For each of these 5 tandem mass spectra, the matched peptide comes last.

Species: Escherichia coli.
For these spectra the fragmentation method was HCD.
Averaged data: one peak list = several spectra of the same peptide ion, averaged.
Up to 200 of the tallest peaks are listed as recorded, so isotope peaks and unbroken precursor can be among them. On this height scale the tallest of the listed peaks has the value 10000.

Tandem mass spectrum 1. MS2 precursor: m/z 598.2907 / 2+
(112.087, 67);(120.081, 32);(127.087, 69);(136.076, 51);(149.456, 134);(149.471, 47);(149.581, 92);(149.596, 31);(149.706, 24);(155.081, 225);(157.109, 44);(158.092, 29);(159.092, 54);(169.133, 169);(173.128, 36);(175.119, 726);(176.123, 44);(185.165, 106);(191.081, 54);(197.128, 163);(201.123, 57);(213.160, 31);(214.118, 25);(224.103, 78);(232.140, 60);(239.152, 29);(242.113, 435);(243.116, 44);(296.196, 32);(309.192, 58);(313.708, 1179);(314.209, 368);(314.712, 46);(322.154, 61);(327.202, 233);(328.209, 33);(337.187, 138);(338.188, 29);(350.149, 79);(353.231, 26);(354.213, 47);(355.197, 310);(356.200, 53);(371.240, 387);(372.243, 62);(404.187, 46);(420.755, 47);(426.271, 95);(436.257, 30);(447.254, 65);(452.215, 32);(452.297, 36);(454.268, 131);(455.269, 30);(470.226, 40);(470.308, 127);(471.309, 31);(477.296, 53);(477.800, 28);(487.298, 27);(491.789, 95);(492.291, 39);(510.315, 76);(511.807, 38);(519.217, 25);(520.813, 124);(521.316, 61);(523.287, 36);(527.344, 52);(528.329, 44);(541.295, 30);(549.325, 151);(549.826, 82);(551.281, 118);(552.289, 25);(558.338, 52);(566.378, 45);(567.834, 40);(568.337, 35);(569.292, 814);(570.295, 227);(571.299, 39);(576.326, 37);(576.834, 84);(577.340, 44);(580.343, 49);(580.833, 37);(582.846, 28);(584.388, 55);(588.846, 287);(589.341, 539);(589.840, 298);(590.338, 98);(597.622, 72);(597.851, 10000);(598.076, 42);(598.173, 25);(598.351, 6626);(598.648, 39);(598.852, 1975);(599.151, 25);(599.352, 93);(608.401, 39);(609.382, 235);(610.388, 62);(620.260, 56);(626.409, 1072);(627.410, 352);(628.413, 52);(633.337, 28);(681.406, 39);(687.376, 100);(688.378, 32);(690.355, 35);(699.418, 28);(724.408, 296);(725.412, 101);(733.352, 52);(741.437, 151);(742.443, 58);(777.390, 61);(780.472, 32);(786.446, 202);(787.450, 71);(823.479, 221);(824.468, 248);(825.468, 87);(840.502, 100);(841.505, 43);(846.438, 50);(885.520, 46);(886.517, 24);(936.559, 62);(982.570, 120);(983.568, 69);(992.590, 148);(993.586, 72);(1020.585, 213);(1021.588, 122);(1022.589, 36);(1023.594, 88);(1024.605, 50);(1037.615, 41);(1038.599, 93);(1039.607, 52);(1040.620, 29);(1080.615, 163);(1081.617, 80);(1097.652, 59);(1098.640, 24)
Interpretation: YWLITN(deam)GN(deam)GR - 90%
Mods: deamidation on N6 and deamidation on N8
Intensity explained: 4%
Order taken from the database: Y1-W2, G7-N8
Peak identities: 112.087 -> imm(R-NH3), 136.076 -> imm(Y), 157.109 -> y1-H2O, 158.092 -> y1-NH3, 159.092 -> imm(W), 175.119 -> y1, 176.123 -> y1 iso1, 232.140 -> y2, 322.154 -> a2, 350.149 -> b2, 404.187 -> y4, 519.217 -> y5, 576.326 -> b4, 620.260 -> y6, 733.352 -> y7, 846.438 -> y8

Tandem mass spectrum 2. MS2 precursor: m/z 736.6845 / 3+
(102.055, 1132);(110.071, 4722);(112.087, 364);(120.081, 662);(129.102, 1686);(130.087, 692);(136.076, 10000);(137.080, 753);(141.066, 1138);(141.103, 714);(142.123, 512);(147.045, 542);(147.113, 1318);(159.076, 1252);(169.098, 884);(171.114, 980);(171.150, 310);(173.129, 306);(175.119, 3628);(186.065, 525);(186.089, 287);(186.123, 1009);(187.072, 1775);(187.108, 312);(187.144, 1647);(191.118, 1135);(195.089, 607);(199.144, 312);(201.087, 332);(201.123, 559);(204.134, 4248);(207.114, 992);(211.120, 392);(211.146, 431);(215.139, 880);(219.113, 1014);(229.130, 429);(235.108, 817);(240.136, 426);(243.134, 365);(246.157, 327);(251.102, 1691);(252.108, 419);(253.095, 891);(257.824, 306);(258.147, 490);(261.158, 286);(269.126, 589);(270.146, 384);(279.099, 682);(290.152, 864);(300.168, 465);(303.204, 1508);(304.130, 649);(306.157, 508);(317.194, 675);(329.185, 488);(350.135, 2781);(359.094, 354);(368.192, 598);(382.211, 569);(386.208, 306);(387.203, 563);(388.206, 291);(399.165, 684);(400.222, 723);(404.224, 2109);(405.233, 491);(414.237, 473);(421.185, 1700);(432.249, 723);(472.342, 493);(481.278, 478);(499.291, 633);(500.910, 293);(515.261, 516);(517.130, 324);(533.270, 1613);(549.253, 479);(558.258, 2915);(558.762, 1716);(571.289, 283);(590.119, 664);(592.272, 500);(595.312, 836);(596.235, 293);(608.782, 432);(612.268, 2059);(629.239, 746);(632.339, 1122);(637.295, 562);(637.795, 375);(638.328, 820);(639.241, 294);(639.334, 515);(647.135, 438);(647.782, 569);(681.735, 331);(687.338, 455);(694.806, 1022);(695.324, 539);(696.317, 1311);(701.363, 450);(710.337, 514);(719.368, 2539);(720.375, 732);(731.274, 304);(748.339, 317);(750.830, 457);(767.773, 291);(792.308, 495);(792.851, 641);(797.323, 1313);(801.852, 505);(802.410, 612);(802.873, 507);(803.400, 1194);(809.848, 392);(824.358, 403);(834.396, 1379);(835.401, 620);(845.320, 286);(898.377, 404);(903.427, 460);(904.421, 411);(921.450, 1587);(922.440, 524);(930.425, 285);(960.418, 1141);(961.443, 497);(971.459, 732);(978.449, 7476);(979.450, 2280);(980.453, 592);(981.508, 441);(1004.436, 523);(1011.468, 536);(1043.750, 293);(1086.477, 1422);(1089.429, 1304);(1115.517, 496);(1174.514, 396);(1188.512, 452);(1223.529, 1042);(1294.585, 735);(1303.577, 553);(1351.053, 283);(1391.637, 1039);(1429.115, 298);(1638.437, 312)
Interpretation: GTGC(cam)VKITPAHDFNDYEVGK - 99%
Mods: carbamidomethylation on C4
Intensity explained: 34%
Order taken from the database: G1-T2, G3-K6, I7-T8
Peak identities: 102.055 -> imm(E), 110.071 -> imm(H), 120.081 -> imm(F), 129.102 -> y1-H2O, 130.087 -> y1-NH3, 136.076 -> imm(Y), 137.080 -> imm(Y) iso1, 141.066 -> b2-H2O, 147.113 -> y1, 159.076 -> b2, 186.123 -> y2-H2O, 187.108 -> y2-NH3, 204.134 -> y2, 270.146 -> int(TPA), 303.204 -> y3, 306.157 -> int(PAH), 388.206 -> int(C(cam)VK), 400.222 -> b8-H2O++, 414.237 -> y4-H2O, 421.185 -> int(PAHD), 432.249 -> y4, 595.312 -> y5, 612.268 -> y10++, 647.782 -> y11++, 696.317 -> y12++, 710.337 -> y6, 803.400 -> y14++, 824.358 -> y7, 971.459 -> y8, 1086.477 -> y9, 1223.529 -> y10, 1294.585 -> y11, 1391.637 -> y12

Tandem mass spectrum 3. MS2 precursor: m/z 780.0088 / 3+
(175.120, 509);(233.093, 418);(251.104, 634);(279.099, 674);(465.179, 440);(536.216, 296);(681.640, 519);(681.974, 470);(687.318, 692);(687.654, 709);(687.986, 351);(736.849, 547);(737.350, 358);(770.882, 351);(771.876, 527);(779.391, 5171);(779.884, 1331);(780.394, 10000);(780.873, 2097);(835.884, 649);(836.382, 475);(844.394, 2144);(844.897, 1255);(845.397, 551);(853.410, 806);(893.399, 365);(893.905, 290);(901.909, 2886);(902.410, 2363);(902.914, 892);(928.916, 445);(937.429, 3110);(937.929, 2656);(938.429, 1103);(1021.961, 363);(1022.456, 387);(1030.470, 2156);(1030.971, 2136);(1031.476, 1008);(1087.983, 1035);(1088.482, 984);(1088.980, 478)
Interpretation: YDWADQSSFNRDYGNKSER - 90%
Mods: none
Intensity explained: 60%
Order taken from the database: Q6-S7, S8-E18
Peak identities: 175.120 -> y1, 251.104 -> a2, 279.099 -> b2, 465.179 -> b3, 536.216 -> b4, 687.318 -> y17+++, 687.654 -> y17+++ iso1, 687.986 -> y17+++ iso2, 736.849 -> y12++, 737.350 -> y12++ iso1, 835.884 -> y14-NH3++, 836.382 -> y14-NH3++ iso1, 844.394 -> y14++, 844.897 -> y14++ iso1, 845.397 -> y14++ iso2, 893.399 -> y15-NH3++, 893.905 -> y15-NH3++ iso1, 901.909 -> y15++, 902.410 -> y15++ iso1, 902.914 -> y15++ iso2, 928.916 -> y16-NH3++, 937.429 -> y16++, 937.929 -> y16++ iso1, 938.429 -> y16++ iso2, 1021.961 -> y17-NH3++, 1022.456 -> y17-NH3++ iso1, 1030.470 -> y17++, 1030.971 -> y17++ iso1, 1031.476 -> y17++ iso2, 1087.983 -> y18++, 1088.482 -> y18++ iso1, 1088.980 -> y18++ iso2

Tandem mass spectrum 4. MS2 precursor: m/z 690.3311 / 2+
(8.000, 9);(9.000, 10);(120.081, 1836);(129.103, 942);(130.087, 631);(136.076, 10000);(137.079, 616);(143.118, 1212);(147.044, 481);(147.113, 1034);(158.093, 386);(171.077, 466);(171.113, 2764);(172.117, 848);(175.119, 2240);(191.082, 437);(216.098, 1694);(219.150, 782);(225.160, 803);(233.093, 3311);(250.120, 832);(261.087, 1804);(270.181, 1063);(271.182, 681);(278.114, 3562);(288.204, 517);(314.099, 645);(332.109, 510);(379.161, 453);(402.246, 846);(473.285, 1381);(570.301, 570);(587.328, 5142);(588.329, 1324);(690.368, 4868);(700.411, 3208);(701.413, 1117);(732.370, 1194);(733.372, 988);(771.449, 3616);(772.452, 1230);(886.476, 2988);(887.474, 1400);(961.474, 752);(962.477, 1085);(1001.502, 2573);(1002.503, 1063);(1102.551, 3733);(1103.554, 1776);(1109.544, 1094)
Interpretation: YNTDDAINANIR - 99%
Mods: none
Intensity explained: 67%
Order taken from the database: Y1-N2
Peak identities: 136.076 -> imm(Y), 137.079 -> imm(Y) iso1, 158.093 -> y1-NH3, 175.119 -> y1, 216.098 -> int(NT), 250.120 -> a2, 261.087 -> b2-NH3, 278.114 -> b2, 288.204 -> y2, 314.099 -> int(TDD-H2O), 332.109 -> int(TDD), 379.161 -> b3, 402.246 -> y3, 473.285 -> y4, 570.301 -> y5-NH3, 587.328 -> y5, 588.329 -> y5 iso1, 700.411 -> y6, 701.413 -> y6 iso1, 771.449 -> y7, 772.452 -> y7 iso1, 886.476 -> y8, 887.474 -> y8 iso1, 1001.502 -> y9, 1002.503 -> y9 iso1, 1102.551 -> y10, 1103.554 -> y10 iso1

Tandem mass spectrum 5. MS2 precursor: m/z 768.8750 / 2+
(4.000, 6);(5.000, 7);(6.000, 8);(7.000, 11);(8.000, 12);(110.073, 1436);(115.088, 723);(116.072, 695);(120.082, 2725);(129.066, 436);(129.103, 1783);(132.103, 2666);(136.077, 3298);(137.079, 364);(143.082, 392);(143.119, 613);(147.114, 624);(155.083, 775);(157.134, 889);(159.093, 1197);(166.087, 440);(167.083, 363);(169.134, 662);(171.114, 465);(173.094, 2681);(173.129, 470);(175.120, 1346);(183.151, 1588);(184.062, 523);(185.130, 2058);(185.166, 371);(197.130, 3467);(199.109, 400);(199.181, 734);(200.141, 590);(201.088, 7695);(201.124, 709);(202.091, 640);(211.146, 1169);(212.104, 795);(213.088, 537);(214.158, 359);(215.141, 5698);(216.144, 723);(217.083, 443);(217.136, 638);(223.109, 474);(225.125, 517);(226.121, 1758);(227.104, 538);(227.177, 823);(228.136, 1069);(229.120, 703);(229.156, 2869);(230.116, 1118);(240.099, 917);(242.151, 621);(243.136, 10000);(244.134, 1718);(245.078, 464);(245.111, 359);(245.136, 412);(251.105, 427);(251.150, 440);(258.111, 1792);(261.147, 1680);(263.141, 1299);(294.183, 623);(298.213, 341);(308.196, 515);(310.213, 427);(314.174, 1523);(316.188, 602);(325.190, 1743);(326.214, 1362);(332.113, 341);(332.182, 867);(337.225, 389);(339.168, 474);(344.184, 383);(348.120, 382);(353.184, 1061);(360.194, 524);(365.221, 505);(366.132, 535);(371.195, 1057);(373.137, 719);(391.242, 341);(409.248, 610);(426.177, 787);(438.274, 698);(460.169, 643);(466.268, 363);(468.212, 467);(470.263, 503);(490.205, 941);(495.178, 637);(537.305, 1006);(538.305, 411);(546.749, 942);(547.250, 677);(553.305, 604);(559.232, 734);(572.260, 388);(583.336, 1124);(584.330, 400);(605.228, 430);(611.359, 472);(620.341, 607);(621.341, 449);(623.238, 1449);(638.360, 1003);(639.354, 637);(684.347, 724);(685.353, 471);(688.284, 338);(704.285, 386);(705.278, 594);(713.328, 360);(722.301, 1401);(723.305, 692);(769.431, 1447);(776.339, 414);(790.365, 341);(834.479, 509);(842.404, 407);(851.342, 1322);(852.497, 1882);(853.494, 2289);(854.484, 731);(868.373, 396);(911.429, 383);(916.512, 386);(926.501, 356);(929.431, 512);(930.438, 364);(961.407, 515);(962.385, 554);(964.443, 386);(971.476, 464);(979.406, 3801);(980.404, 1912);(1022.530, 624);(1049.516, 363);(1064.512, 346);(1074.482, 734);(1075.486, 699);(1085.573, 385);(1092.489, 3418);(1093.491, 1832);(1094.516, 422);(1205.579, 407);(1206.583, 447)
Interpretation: YSDEQVEQLLAEL - 99%
Mods: none
Intensity explained: 34%
Order taken from the database: Y1-S2
Peak identities: 132.103 -> y1, 136.077 -> imm(Y), 137.079 -> imm(Y) iso1, 223.109 -> a2, 243.136 -> y2-H2O, 244.134 -> y2-H2O iso1, 245.136 -> y2-H2O iso2, 251.105 -> b2, 261.147 -> y2, 298.213 -> int(LLA), 314.174 -> y3-H2O, 332.113 -> int(SDE), 332.182 -> y3, 348.120 -> b3-H2O, 353.184 -> int(EQL-H2O), 366.132 -> b3, 371.195 -> int(EQL), 373.137 -> int(DEQ), 460.169 -> int(SDEQ), 470.263 -> int(VEQL), 495.178 -> b4, 605.228 -> b5-H2O, 623.238 -> b5, 704.285 -> b6-H2O, 705.278 -> b6-NH3, 722.301 -> b6, 723.305 -> b6 iso1, 851.342 -> b7, 961.407 -> b8-H2O, 962.385 -> b8-NH3, 979.406 -> b8, 980.404 -> b8 iso1, 1074.482 -> b9-H2O, 1075.486 -> b9-H2O iso1, 1092.489 -> b9, 1093.491 -> b9 iso1, 1205.579 -> b10, 1206.583 -> b10 iso1